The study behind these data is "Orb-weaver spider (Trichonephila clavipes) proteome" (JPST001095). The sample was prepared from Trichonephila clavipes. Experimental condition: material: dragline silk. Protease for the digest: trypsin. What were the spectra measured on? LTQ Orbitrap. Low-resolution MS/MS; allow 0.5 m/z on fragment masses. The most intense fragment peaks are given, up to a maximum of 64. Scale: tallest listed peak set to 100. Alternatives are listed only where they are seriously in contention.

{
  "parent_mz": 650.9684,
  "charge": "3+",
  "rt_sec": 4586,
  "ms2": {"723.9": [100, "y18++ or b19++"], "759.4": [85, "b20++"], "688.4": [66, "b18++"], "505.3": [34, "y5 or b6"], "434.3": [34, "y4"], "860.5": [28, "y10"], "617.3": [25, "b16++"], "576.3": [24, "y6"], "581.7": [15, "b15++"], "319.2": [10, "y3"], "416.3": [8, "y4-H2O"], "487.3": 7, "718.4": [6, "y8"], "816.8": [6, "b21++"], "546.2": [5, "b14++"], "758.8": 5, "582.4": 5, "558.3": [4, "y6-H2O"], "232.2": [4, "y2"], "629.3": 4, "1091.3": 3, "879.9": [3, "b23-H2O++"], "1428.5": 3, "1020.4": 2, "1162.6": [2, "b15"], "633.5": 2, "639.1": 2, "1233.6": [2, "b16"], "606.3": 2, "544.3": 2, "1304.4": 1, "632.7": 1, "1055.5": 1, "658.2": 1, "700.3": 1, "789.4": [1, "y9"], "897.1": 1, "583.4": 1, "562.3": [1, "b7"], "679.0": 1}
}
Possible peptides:
1. GGYGGLGGGSDAAAAAAAAADSGR (highly likely)
Chemical formula: C78H123N27O32; Precursor error: +0.3 ppm; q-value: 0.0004; Neutral mass: 1949.883 Da; Stretches of unproven order: G1-G7, G8-A14, G23-R24